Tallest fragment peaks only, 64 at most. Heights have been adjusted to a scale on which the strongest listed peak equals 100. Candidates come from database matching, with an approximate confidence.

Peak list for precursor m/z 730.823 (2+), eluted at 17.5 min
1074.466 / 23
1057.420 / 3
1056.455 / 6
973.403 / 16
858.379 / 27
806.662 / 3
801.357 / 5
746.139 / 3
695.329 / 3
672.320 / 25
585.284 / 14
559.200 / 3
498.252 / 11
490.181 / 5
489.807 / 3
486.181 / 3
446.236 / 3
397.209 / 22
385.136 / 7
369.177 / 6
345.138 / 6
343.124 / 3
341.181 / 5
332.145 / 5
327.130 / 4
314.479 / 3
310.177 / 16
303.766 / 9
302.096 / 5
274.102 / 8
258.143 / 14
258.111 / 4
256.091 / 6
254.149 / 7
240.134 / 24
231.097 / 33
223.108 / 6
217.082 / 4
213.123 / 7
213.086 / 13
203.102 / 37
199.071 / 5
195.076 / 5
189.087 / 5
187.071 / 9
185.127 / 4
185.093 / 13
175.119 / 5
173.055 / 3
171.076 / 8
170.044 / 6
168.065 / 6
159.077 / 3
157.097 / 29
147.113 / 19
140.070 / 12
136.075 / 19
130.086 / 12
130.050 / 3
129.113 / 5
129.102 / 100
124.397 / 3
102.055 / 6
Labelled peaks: 147.113 y1 +K, 310.177 y2 +Y, 397.209 y3 +S, 498.252 y4 +T, 585.284 y5 +S, 672.320 y6 +S, 801.357 y7 +E, 858.379 y8 +G, 973.403 y9 +D, 1074.466 y10 +T, 157.097 b2 +GV, 258.143 b3 +T, 130.086 y1-NH3, 1056.455 y10-H2O, 1057.420 y10-NH3, 240.134 b3-H2O, 369.177 b4-H2O, 129.102 a2, 159.077 internal-GE-CO, 171.076 internal-ST-H2O, 173.055 internal-DG, 187.071 internal-GE, 189.087 internal-ST, 199.071 internal-TD-H2O, 203.102 internal-TE-CO, 213.086 internal-TE-H2O, 217.082 internal-TD, 231.097 internal-TE, 256.091 internal-TDG-H2O, 274.102 internal-TDG, 302.096 internal-DGE, 332.145 internal-TET, 102.055 immonium E, 136.075 immonium Y
Likeliest peptide: GVTETDGESSTSYK
Reliability: confident
Mods: none | Chemical formula: C59H93N15O28 | Backbone bonds with an ion: 12 of 13 | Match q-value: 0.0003 | From protein: Caspase-1 (Dcp-1, O02002) | Location: 210-223 | Taxon: Drosophila melanogaster

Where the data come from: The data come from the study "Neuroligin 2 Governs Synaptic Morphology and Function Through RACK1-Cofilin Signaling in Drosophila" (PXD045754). Organism(s): Drosophila melanogaster. Sample details: extract: affinity pull-down. Digested with trypsin. The fragmentation method was HCD, and the measurements were made on Q Exactive.